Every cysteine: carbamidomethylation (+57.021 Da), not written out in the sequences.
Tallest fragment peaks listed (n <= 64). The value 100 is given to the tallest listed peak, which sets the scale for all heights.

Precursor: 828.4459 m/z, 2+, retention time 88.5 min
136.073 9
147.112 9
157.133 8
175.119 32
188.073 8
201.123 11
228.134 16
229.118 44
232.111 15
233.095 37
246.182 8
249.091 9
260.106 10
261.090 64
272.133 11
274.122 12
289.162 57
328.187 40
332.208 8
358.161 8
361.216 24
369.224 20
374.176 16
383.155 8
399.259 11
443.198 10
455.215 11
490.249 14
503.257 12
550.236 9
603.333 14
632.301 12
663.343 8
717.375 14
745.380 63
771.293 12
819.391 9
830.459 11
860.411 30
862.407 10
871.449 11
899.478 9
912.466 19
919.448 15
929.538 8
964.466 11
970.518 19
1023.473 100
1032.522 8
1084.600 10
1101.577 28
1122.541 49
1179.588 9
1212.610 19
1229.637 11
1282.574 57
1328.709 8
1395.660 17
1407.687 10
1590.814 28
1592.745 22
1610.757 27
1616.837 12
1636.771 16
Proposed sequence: IDVVQGDVLNIEDVK, 99%
Chemical formula: C72H122N18O26 | Monoisotopic mass: 1654.8778 Da | Explained intensity: 19% | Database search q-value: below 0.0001 | Residues whose order the peaks leave open: I1-D2, G6-D7, E12-D13
Peaks accounted for: 147.11 is y1, 246.18 is y2, 490.25 is y4, 603.33 is y5, 717.38 is y6, 830.46 is y7, 929.54 is y8, 1101.58 is y10, 1229.64 is y11, 1328.71 is y12, 229.12 is b2, 328.19 is b3, 1212.61 is y11-NH3, 201.12 is a2
Further peaks fit a co-eluting peptide: MEICVYDLEVDNR, 2+, precursor 828.37. Ions: 175.12 is y1, 261.09 is b2, 289.16 is y2, 374.18 is b3, 503.26 is y4, 632.30 is y5, 745.38 is y6, 860.41 is y7, 1023.47 is y8, 1122.54 is y9, 1282.57 is y10, 1395.66 is y11

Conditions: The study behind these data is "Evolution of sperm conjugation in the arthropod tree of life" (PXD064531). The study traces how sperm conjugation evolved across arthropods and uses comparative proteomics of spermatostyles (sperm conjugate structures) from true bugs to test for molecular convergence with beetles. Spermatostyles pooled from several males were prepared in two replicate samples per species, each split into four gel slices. The sample: organism: Cuerna striata; material: spermatostyles (pooled from several males); extract: SDS-PAGE gel slice, in-gel tryptic digest; fraction: gel slice 2. Proteolysis was carried out with trypsin. Instrument for these spectra: Orbitrap Fusion Lumos.